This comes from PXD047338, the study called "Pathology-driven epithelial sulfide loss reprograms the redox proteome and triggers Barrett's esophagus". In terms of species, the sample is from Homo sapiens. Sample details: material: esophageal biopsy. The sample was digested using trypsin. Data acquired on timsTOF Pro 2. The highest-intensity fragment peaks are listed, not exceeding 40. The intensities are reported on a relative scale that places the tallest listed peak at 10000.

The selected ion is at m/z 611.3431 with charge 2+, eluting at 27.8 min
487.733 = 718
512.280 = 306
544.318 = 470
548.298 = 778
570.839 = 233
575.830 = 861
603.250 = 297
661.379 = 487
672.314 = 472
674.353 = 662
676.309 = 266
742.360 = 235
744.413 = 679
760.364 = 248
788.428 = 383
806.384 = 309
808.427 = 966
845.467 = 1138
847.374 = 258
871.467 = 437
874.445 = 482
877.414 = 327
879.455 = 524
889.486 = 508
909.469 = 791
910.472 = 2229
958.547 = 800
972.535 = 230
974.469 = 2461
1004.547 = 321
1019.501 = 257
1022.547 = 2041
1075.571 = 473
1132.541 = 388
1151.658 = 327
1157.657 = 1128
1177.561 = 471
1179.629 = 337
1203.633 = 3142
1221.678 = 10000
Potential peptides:
  AKLTM(+15.99)LNTVSK	near certain
PTMs: oxidation on M5
Molecular formula: C52H96N14O17S
Calculated monoisotopic mass: 1220.6799 Da
Precursor mass error: -6.7 ppm
Protein's organism: Homo sapiens
Observed mass: 1220.672 Da
Fragment assignments:
  1221.678 p
  1022.547 y9
  845.467 y8-CH4SO
  808.427 y7
  575.830 y10(2+)
  958.547 y9-CH4SO
  909.469 y8
  548.298 y5
  889.486 b8
  661.379 y6
  1075.571 b10
  871.467 b8-H2O
  788.428 b7
  1004.547 y9-H2O